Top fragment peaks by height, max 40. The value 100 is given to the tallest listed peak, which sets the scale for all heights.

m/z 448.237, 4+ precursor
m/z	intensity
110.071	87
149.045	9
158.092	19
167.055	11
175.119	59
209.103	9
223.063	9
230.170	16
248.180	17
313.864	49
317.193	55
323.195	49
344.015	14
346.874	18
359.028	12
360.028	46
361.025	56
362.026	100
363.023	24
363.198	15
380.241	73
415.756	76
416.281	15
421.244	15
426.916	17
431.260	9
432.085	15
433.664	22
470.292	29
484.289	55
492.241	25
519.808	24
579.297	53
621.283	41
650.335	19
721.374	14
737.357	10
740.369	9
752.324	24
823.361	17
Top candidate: (+229.16)-K(+229.16)GDAHAMEESTR [99%]
Mods: a TMT 6/10/11-plex tag on the N-terminus and a TMT 6/10/11-plex tag on K1
Chemical formula: C68[13C]8H126N20[15N]2O25S
Theoretical neutral mass: 1788.9194 Da
Share of listed intensity explained: 49%
Bond coverage: 8 of 11
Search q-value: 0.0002
Protein: Tryptophan--tRNA ligase (trpS, A0A6P1ZBC1)
Neutral mass: 1788.919 Da
Stretches of unproven order: K1-D3, S10-T11
Peak identities: 110.07 -> Imm-H, 158.09 -> y1-NH3+, 175.12 -> y1+, 209.10 -> internal-AH, 230.17 -> tag ion, 323.20 -> b5+++, 346.87 -> b6+++, 363.20 -> y3+, 380.24 -> b3++, 415.76 -> b4++, 484.29 -> b5++, 492.24 -> y4+, 519.81 -> b6++, 621.28 -> y5+, 752.32 -> y6+, 823.36 -> y7+

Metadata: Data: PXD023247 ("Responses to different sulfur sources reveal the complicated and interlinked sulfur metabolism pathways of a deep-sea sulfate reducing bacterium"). Derived from Oceanidesulfovibrio marinus. The peptides come from proteins digested with trypsin. Spectra were recorded on Q Exactive Plus using HCD fragmentation.